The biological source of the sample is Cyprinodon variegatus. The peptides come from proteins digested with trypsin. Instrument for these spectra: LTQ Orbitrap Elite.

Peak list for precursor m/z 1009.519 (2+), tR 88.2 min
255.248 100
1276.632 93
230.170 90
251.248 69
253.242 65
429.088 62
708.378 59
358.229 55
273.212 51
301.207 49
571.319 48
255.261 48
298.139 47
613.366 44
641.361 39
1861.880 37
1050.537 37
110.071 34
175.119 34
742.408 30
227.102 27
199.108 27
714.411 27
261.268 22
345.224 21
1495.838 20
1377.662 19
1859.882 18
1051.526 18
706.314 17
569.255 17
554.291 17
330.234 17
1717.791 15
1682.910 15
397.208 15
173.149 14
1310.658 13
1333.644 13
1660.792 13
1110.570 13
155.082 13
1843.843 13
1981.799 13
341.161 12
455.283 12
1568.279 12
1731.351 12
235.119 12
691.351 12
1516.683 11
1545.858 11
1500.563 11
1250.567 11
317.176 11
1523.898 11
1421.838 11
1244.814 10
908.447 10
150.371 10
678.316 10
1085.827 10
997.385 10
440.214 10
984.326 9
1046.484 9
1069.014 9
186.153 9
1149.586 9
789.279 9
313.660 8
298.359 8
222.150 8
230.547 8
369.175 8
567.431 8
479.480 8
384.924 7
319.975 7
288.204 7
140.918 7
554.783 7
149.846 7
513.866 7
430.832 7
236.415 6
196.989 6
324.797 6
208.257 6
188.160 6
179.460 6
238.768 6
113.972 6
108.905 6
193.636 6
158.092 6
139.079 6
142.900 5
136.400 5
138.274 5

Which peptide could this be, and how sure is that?
[+229.1629]-AGPWTPEAAAEHPEAVR
Probability correct: 0.99

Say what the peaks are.
175.119 y1, 345.224 y3, 571.319 y5, 708.378 y6, 1050.537 y10, 1276.632 y12, 301.207 b1, 358.229 b2, 455.283 b3, 641.361 b4, 742.408 b5, 1110.570 b9, 1310.658 b11, 158.092 y1-NH3, 554.291 y5-NH3, 691.351 y6-NH3, 273.212 a1, 330.234 a2, 613.366 a4, 714.411 a5, 298.139 internal PEA, 341.161 internal GPW, 369.175 internal PEAA, 397.208 internal PEAV, 440.214 internal PEAAA, 569.255 internal PEAAAE, 110.071 H immonium, 230.170 intact tag